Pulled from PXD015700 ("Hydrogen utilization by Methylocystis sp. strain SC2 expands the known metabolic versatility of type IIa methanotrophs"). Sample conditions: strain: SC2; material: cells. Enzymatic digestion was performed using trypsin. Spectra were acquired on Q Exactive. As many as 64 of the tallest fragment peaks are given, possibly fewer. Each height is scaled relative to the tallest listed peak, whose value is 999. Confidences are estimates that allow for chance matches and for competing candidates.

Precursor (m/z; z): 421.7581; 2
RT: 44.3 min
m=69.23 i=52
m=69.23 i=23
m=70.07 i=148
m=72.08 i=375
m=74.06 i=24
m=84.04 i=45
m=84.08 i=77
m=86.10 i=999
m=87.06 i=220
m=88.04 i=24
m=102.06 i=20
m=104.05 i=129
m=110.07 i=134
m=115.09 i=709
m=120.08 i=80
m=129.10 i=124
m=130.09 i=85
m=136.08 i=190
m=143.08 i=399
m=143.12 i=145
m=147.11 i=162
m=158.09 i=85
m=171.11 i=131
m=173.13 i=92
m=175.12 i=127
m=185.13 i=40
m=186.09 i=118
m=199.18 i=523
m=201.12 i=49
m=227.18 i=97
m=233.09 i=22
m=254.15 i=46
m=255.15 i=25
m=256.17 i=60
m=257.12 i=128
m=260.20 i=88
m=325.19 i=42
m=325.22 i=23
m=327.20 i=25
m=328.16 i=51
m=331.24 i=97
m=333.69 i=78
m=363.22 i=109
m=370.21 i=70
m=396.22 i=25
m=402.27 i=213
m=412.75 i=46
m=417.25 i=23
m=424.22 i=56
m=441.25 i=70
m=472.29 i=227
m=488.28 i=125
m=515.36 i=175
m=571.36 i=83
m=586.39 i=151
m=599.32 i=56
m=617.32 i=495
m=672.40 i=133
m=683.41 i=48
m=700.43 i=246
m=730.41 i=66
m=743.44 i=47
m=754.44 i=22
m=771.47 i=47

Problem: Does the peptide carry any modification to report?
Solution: Nope.

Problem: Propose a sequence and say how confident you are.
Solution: AANALAALK
Conf.: 99%
Also possible: none

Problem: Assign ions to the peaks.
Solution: 84.08 (imm K-NH3); 86.10 (imm L/I); 87.06 (imm N); 115.09 (a(2)); 129.10 (y(1)-H2O); 130.09 (y(1)-NH3); 143.08 (b(2)); 147.11 (y(1)); 158.09 (AN-CO internal); 185.13 (AL internal); 186.09 (AN internal); 256.17 (ALA internal); 257.12 (b(3)); 260.20 (y(2)); 327.20 (ALAA internal); 328.16 (b(4)); 331.24 (y(3)); 370.21 (ANAL internal); 402.27 (y(4)); 412.75 (precursor-H2O^2); 424.22 (b(5)-NH3); 441.25 (b(5)); 515.36 (y(5)); 586.39 (y(6)); 683.41 (y(7)-NH3); 700.43 (y(7)); 754.44 (y(8)-NH3); 771.47 (y(8))
Probably co-isolated: VATVSLPR, charge 2, m/z 421.76; its peaks: 171.11 (b(2)); 175.12 (y(1)); 472.29 (y(4)); 571.36 (y(5)); 672.40 (y(6)); 743.44 (y(7))